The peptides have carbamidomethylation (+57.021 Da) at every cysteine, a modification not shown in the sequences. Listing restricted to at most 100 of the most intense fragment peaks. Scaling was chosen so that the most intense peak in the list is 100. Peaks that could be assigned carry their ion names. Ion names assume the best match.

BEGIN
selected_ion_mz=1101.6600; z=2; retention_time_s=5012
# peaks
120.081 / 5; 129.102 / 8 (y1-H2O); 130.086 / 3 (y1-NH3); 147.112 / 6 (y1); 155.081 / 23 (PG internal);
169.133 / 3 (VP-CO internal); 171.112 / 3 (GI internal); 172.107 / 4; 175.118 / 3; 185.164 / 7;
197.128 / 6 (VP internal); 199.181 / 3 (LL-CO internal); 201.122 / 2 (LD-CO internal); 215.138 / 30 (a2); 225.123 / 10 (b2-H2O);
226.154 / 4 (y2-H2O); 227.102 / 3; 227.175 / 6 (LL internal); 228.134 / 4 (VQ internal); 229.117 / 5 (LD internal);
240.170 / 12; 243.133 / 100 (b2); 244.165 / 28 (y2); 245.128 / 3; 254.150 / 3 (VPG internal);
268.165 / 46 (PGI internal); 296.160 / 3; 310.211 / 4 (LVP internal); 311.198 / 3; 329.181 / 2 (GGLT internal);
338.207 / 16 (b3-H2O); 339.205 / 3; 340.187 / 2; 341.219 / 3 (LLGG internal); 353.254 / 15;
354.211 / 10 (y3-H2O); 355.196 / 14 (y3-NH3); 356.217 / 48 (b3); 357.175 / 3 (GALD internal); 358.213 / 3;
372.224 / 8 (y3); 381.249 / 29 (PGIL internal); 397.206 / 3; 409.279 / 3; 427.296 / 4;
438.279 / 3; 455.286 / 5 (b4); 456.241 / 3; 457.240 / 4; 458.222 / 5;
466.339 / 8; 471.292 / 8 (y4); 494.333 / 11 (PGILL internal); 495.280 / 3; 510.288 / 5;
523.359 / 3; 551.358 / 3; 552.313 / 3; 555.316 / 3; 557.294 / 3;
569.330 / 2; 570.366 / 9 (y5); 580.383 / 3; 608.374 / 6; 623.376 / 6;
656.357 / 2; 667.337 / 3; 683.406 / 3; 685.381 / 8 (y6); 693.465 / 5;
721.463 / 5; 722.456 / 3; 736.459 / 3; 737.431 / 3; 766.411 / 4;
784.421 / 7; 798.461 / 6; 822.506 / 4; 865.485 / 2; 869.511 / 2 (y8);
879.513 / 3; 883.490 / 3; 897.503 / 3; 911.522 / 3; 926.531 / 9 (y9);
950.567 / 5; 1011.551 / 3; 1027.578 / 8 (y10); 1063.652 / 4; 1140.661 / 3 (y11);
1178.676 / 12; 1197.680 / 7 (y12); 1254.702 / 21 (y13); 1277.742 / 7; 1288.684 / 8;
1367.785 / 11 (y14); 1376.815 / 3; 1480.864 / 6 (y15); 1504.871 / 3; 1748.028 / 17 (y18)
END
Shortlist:
1. ELLVPGILLGGLTGALDVVQPK - near certain, 99%
Formula: C102H176N24O29
Share of listed intensity explained: 69%
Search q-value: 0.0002
From protein: ABC transporter, ATP-binding/permease protein (TDE_2781, Q73IZ6)
Protein positions: 30-51
Protein's organism: Treponema denticola

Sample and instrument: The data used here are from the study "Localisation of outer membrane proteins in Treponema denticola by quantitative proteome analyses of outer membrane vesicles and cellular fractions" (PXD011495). organism=Treponema denticola ATCC 35405. Experimental condition: strain: ATCC 35405. The digest was prepared with trypsin. What were the spectra measured on? Q Exactive.